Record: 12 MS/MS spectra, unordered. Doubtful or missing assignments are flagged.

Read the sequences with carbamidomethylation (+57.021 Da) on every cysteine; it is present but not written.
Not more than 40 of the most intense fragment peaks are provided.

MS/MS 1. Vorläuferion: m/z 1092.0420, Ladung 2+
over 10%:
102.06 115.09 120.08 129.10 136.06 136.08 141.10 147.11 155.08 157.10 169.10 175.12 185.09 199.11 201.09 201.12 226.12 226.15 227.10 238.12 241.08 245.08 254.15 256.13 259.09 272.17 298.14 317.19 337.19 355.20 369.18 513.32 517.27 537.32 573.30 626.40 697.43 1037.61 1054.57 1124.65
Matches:
1) SPAPGVTSTYSGS[Phospho]TIALPIQR (confidence 0.55)
2) SPAPGVTSTYSGST[Phospho]IALPIQR (confidence 0.30)
The fragments leave the site open.
Assigned peaks for the first candidate: 513.32 = y4, 175.12 = y1, 185.09 = b2, 157.10 = a2, 254.15 = internal PGV, 256.13 = b3, 626.40 = y5, 1124.65 = y11-H3PO4, 226.12 = internal APG, 238.12 = b3-H2O, 697.43 = y6, 136.08 = Y immonium, 1037.61 = y10-H3PO4

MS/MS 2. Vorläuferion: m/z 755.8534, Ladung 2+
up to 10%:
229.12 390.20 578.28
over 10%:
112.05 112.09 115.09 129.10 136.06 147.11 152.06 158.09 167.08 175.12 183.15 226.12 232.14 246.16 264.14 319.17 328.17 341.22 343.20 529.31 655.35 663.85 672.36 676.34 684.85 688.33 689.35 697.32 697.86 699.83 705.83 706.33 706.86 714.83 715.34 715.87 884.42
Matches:
1) NGRGESITS[Phospho]PISGR (confidence 0.75)
2) NGRGESIT[Phospho]SPISGR (confidence 0.10)
3) NGRGES[Phospho]ITSPISGR (confidence 0.05)
The fragments leave the site open.
Assigned peaks for the first candidate: 706.86 = p-H3PO4(2+), 175.12 = y1, 529.31 = y5, 884.42 = b9-H3PO4, 697.32 = b7-NH3, 112.09 = R-NH3 immonium, 158.09 = y1-NH3, 319.17 = y3, 232.14 = y2, 328.17 = b3

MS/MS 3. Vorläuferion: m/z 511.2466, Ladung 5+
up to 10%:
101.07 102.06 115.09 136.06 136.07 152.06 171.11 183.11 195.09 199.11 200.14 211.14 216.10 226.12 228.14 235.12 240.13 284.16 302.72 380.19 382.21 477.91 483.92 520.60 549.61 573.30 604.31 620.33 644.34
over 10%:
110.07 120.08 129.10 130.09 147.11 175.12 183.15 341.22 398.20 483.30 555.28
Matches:
1) TPLFNAFS[Phospho]QARPDSGHGRPTTSK (confidence 0.20)
2) TPLFNAFSQARPDS[Phospho]GHGRPTTSK (confidence 0.20)
3) TPLFNAFSQARPDSGHGRPT[Phospho]TSK (confidence 0.05)
The fragments leave the site open.
Assigned peaks for the first candidate: 120.08 = F immonium, 129.10 = y1-H2O, 110.07 = H immonium, 555.28 = b5-H2O, 130.09 = y1-NH3, 147.11 = y1, 183.15 = internal PL-CO, 195.09 = internal GH, 171.11 = a2, 211.14 = internal PL, 644.34 = b6, 199.11 = b2, 101.07 = Q immonium, 573.30 = b5

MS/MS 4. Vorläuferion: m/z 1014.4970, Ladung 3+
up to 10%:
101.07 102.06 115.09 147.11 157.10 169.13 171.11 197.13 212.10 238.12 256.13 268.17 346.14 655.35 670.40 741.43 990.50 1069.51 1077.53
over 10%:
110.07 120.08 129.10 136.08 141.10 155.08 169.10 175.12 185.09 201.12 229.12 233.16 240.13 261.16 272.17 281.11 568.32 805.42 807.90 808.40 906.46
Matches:
1) LFVKPGGLTSS[Phospho]PYPGPGTQSGQPSSYVPR (confidence 0.50)
2) LFVKPGGLTSSPY[Phospho]PGPGTQSGQPSSYVPR (confidence 0.15)
3) LFVKPGGLTS[Phospho]SPYPGPGTQSGQPSSYVPR (confidence 0.15)
4) LFVKPGGLT[Phospho]SSPYPGPGTQSGQPSSYVPR (confidence 0.10)
The fragments leave the site open.
Assigned peaks for the first candidate: 120.08 = F immonium, 175.12 = y1, 272.17 = y2, 805.42 = y7, 261.16 = b2, 808.40 = y16(2+) 13C, 807.90 = y16(2+), 136.08 = Y immonium, 233.16 = a2, 212.10 = internal PGG, 238.12 = internal PGT-H2O, 1077.53 = y10, 256.13 = internal PGT, 990.50 = y9, 101.07 = Q immonium

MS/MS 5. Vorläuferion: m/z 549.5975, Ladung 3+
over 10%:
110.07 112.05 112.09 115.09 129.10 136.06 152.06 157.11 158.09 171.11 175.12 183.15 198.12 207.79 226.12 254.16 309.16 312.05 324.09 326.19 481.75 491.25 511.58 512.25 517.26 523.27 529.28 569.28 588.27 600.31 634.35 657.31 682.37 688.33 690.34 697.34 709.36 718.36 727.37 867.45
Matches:
1) IGTGRNT[Phospho]PIGGGSHSR (confidence 0.80)
2) IGT[Phospho]GRNTPIGGGSHSR (confidence 0.10)
The fragments leave the site open.
Assigned peaks for the first candidate: 175.12 = y1, 657.31 = y7, 718.36 = y15-H3PO4(2+), 110.07 = H immonium, 112.09 = R-NH3 immonium, 682.37 = b7-H3PO4, 867.45 = y9, 157.11 = y1-H2O, 171.11 = b2, 158.09 = y1-NH3

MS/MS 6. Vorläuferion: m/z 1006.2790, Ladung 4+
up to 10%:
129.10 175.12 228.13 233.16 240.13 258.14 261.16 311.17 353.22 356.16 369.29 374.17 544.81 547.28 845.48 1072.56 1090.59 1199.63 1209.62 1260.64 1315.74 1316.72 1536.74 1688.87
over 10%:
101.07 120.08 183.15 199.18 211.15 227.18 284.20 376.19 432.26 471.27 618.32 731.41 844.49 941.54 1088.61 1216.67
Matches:
1) LIGLSANTLGSHEGWINDIKDVTGSQVQFPIIADKER (confidence 0.90)
Modified residues: none
Matched intensity: 84%
Assigned peaks: 941.54 = y8, 199.18 = a2, 284.20 = b3, 227.18 = b2, 1088.61 = y9, 432.26 = y3, 120.08 = F immonium, 471.27 = y8(2+), 618.32 = y5, 731.41 = y6, 1216.67 = y10, 101.07 = Q immonium, 183.15 = internal PI-CO, 211.15 = internal PI, 844.49 = y7, 175.12 = y1, 1315.74 = y11, 547.28 = y4, 544.81 = y9(2+), 228.13 = internal IN, 374.17 = internal SANT, 258.14 = internal KE, 240.13 = internal KE-H2O, 1209.62 = b23-NH3(2+)

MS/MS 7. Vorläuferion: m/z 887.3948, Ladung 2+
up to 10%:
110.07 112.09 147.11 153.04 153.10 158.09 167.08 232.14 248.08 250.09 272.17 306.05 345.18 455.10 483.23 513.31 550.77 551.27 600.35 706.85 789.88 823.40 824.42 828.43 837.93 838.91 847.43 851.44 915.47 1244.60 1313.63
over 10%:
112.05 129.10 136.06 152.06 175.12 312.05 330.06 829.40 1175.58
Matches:
1) KTDSS[Phospho]PYSNNSPALGR (confidence 0.70)
2) KTDS[Phospho]SPYSNNSPALGR (confidence 0.20)
The fragments leave the site open.
Assigned peaks for the first candidate: 1175.58 = y11, 175.12 = y1, 513.31 = y5, 915.47 = y9, 232.14 = y2, 345.18 = b3, 828.43 = y8, 158.09 = y1-NH3, 112.09 = R-NH3 immonium, 600.35 = y6, 1244.60 = y12-H3PO4

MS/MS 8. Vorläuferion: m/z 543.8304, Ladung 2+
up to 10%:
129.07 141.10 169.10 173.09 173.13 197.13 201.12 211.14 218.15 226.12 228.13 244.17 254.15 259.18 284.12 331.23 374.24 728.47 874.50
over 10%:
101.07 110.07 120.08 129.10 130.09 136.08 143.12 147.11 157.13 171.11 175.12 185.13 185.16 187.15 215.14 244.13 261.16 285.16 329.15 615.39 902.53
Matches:
1) AISSLGNLLAK (confidence 0.99)
Modified residues: none
Matched intensity: 33%
Assigned peaks: 157.13 = a2, 129.10 = y1-H2O, 185.13 = b2, 147.11 = y1, 902.53 = y9, 615.39 = y6, 285.16 = internal LGN, 130.09 = y1-NH3, 244.17 = a3, 218.15 = y2, 728.47 = y7, 201.12 = y2-NH3, 331.23 = y3, 254.15 = b3-H2O

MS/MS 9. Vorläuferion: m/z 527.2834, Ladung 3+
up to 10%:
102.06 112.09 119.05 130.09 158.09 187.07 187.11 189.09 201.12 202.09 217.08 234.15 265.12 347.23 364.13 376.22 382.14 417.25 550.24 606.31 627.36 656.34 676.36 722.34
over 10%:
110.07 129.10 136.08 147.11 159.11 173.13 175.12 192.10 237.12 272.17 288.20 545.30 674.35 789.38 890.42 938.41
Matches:
1) TSHSHLAGLATQTQK (confidence 0.90)
Modified residues: none
Matched intensity: 13%
Assigned peaks: 129.10 = y1-H2O, 110.07 = H immonium, 147.11 = y1, 130.09 = y1-NH3, 189.09 = b2, 550.24 = b5, 676.36 = y6, 376.22 = y3

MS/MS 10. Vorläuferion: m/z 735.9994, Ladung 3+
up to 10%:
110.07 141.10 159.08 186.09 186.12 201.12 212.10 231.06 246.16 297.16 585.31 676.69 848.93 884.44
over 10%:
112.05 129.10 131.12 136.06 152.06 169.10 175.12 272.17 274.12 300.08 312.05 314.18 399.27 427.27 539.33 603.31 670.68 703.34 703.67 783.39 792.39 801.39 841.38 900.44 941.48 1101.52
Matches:
1) KGGALPATMSGASRAS[Phospho]AGS[Phospho]AAAR (confidence 0.30)
2) KGGALPATMSGAS[Phospho]RASAGS[Phospho]AAAR (confidence 0.20)
3) KGGALPATMS[Phospho]GASRASAGS[Phospho]AAAR (confidence 0.15)
4) KGGALPAT[Phospho]MSGASRASAGS[Phospho]AAAR (confidence 0.10)
The fragments leave the site open.
Assigned peaks for the first candidate: 175.12 = y1, 399.27 = a5, 427.27 = b5, 169.10 = b2-NH3, 841.38 = y18-H3PO4(2+), 314.18 = b4, 703.34 = p-H3PO4(3+), 585.31 = y7-H3PO4, 186.12 = b2, 246.16 = y2, 297.16 = b4-NH3

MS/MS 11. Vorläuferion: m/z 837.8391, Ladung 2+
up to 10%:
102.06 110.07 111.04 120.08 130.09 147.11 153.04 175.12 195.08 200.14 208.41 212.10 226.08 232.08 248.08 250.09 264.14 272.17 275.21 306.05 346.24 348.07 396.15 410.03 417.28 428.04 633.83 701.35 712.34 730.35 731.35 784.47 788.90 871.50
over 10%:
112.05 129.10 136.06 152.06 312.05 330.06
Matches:
1) [Acetyl]-ST[Phospho]PNS[Phospho]DSPAAQAAKK (confidence 0.40)
2) [Acetyl]-S[Phospho]TPNS[Phospho]DSPAAQAAKK (confidence 0.40)
3) [Acetyl]-S[Phospho]T[Phospho]PNSDSPAAQAAKK (confidence 0.05)
The fragments leave the site open.
Assigned peaks for the first candidate: 129.10 = y1-H2O, 633.83 = y13-H3PO4(2+), 147.11 = y1, 784.47 = y8, 417.28 = y4, 871.50 = y9, 346.24 = y3, 275.21 = y2, 130.09 = y1-NH3, 102.06 = a1

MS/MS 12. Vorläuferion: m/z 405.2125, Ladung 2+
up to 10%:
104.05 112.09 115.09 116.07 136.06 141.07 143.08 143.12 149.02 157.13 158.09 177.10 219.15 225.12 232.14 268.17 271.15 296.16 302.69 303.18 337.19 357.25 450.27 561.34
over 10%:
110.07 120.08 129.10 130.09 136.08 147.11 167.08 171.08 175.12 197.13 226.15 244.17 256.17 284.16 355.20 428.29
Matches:
1) S[Phospho]TLALPK (confidence 0.50)
2) ST[Phospho]LALPK (confidence 0.40)
3) S[Phospho]TLAIPK (confidence 0.10)
Assigned peaks for the first candidate: 244.17 = y2, 129.10 = y1-H2O, 147.11 = y1, 226.15 = y2-H2O, 355.20 = b4-H3PO4, 130.09 = y1-NH3, 171.08 = b2-H3PO4, 428.29 = y4, 284.16 = b3-H3PO4, 357.25 = y3

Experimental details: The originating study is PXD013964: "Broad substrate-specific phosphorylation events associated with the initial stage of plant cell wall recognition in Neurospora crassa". The sample material stems from Neurospora crassa. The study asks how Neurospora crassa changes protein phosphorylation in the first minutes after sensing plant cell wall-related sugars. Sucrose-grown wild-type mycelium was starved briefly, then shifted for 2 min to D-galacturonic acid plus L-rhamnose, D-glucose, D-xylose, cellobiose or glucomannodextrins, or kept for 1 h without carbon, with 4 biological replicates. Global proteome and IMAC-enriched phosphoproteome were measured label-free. The protease here was trypsin. MS used: Q Exactive.